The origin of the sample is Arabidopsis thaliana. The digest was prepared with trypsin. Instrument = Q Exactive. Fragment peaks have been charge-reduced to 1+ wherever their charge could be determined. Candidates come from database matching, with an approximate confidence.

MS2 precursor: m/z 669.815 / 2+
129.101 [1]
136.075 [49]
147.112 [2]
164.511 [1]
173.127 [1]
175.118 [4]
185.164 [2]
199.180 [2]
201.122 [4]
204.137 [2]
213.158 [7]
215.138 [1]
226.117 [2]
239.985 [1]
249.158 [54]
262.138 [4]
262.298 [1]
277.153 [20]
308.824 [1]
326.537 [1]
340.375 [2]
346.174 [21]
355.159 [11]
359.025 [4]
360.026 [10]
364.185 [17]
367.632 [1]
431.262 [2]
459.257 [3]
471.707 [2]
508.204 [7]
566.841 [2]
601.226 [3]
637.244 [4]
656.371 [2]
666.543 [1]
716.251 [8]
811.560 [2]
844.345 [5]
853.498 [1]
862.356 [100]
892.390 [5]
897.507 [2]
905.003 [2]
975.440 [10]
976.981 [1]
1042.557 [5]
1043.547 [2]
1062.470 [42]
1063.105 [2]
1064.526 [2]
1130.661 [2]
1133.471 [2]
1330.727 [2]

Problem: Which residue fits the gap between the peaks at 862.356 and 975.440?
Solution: They sit 113.084 apart, and that matches leucine or isoleucine (L/I) (residue mass 113.084).

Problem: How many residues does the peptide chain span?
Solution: Length: 11 residues.

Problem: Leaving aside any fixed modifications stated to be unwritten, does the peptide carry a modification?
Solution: No reportable modification.

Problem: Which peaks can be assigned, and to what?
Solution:
y1 +K	147.112
y2 +D	262.138
y4 +MD	508.204
y5 +E	637.244
y7 +PQ	862.356
y8 +L	975.440
y9 +S	1062.470
b2 +YL	277.153
b3 +S	364.185
y1-H2O	129.101
y7-H2O	844.345
b3-H2O	346.174
b4-H2O	459.257
a2	249.158
int LS-CO	173.127
int LS	201.122
int PQ	226.117
int PQE	355.159
int PQEMD	601.226
int PQEMDD	716.251
immonium Y	136.075

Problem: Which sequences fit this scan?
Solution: YLSLPQEMDDK - very high

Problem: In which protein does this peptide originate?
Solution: Probable disease resistance RPP8-like protein 4 (RPP8L4, Q9FJK8), residues 653 to 663; it is shared, with other genes numbering 1.

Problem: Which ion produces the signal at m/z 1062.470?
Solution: Assignment for m/z 1062.470: y9, i.e. the last 9 residues (SLPQEMDDK), charge 1+.

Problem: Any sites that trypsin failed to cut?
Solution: Count: 0.

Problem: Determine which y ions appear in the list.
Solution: y1, y2, y4, y5, y7, y8 and y9.